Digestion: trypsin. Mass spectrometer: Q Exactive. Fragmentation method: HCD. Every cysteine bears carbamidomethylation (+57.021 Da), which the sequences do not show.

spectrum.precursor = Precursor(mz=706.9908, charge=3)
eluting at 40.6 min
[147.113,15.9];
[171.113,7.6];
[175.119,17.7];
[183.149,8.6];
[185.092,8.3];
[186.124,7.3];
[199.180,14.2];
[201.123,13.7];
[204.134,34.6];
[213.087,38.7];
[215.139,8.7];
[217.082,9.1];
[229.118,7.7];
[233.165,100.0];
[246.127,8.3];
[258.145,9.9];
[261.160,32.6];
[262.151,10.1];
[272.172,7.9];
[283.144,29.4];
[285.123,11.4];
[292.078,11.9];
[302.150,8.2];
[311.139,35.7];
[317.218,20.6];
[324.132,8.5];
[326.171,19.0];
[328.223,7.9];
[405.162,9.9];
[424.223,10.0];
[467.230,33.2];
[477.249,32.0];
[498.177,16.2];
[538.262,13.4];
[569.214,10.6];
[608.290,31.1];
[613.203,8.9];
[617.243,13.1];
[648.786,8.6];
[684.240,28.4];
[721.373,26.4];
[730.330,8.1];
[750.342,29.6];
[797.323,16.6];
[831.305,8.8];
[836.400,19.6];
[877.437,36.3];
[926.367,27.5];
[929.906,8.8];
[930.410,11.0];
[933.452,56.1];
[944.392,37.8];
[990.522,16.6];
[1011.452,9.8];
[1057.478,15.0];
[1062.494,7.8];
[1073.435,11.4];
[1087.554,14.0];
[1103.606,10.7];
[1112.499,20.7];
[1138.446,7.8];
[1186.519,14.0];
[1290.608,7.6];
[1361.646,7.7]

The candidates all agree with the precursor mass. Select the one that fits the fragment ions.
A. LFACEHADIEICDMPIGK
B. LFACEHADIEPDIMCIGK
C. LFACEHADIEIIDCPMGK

Answer: B (LFACEHADIEPDIMCIGK).

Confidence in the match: 99%
Fragment matches:
- 147.11: y1
- 171.11: internal-IG
- 185.09: internal-PD-28
- 186.12: y2-18
- 201.12: internal-DI-28
- 204.13: y2
- 213.09: internal-PD
- 229.12: internal-DI
- 233.17: a2
- 261.16: b2
- 292.08: internal-MC
- 317.22: y3
- 324.13: internal-HAD
- 326.17: internal-PDI
- 405.16: internal-IMC
- 467.23: y8^2
- 477.25: y4
- 498.18: internal-ACEH
- 608.29: y5
- 617.24: internal-PDIMC
- 721.37: y6
- 730.33: internal-PDIMCI
- 836.40: y7
- 929.91: y16^2
- 930.41: y16^2 M+1
- 933.45: y8
- 944.39: b8
- 1057.48: b9
- 1062.49: y9
- 1186.52: b10
- 1290.61: y11
- 1361.65: y12